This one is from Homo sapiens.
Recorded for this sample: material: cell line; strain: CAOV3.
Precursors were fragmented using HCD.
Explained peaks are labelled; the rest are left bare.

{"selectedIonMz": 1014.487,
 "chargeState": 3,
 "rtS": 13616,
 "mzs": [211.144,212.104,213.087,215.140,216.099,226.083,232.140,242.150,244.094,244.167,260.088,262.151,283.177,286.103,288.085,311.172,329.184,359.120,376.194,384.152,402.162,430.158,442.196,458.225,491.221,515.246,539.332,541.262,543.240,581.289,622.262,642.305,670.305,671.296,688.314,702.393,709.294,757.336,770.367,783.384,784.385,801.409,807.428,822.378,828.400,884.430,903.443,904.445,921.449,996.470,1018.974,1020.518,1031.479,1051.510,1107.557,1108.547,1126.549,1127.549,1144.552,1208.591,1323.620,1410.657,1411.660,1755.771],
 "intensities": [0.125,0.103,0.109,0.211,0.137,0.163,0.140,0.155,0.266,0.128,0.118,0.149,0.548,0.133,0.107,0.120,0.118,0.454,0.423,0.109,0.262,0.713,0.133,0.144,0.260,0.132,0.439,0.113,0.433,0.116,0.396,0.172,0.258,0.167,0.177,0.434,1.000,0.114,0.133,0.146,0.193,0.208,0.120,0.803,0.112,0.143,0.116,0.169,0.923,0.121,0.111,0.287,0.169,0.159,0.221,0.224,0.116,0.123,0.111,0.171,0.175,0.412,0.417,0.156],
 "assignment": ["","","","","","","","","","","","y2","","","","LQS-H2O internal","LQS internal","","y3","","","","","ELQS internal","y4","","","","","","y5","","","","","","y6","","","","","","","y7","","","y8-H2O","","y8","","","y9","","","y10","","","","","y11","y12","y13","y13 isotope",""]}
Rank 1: LYEEEIRELQSQISDTSVVLSMDNSR
Certainty: probable
Mods: none
Chemical formula: C127H209N35O49S
Calculated monoisotopic mass: 3040.4659 Da
Bond coverage: 12 of 25
Protein match: Keratin, type II cytoskeletal 8 (KRT8, P05787)
Location: 227-252
Taxon: Homo sapiens
Precursor neutral mass: 3040.439 Da
Order taken from the database: L1-I13, S25-R26